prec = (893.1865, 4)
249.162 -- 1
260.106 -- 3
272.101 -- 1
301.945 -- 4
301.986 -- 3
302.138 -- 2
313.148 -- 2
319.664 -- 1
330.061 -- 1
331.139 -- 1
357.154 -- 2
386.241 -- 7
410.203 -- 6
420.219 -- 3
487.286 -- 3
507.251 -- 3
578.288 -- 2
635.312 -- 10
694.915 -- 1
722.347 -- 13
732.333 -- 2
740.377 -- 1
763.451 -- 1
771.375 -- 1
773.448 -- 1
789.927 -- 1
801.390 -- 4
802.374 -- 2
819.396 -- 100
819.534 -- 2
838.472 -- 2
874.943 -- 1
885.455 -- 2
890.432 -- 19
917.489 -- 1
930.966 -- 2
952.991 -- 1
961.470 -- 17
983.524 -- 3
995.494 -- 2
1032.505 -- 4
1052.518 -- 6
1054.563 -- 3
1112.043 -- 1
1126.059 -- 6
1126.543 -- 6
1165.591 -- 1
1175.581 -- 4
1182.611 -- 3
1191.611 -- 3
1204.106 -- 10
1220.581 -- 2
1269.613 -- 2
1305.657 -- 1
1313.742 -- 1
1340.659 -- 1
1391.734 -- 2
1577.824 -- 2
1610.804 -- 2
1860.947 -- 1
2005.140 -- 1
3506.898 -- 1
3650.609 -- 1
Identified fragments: 420.22 y4, 507.25 y5 +S, 578.29 y6 +A, 635.31 y7 +G, 722.35 y8 +S, 819.40 y9 +P, 410.20 y9^2+, 890.43 y10 +A, 961.47 y11 +A, 1032.51 y12 +A, 1220.58 y14 +GM, 885.46 b8, 1182.61 b11 +PTV, 1610.80 b15, 1860.95 b17 +HL, 930.97 b17^2+, 995.49 b18^2+ +E, 1052.52 b20^2+ +GG, 1126.06 b21^2+ +F, 1175.58 b22^2+ +V, 1204.11 b23^2+ +G, 1269.61 b24^2+ +M, 1340.66 b26^2+ +AA, 801.39 y9-H2O, 802.37 y9-NH3, 1165.59 b11-NH3, 260.11 int(GMA), 313.15 int(NPT)
Peptide matches:
1. EIIDSRGNPTVEAEVHLEGGFVGMAAAPSGASTGSR (confident)
Formula: C150H241N45O54S | Order taken from the database: E1-N8, P9-V11, E12-V15, H16-L17, T33-R36

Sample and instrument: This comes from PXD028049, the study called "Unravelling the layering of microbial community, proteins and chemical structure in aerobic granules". Conditions of this sample: organism: microbial community (aerobic granular sludge); extract: cation exchange resin layer extraction, protein. The peptides result from digestion with trypsin. Instrument: Q Exactive HF.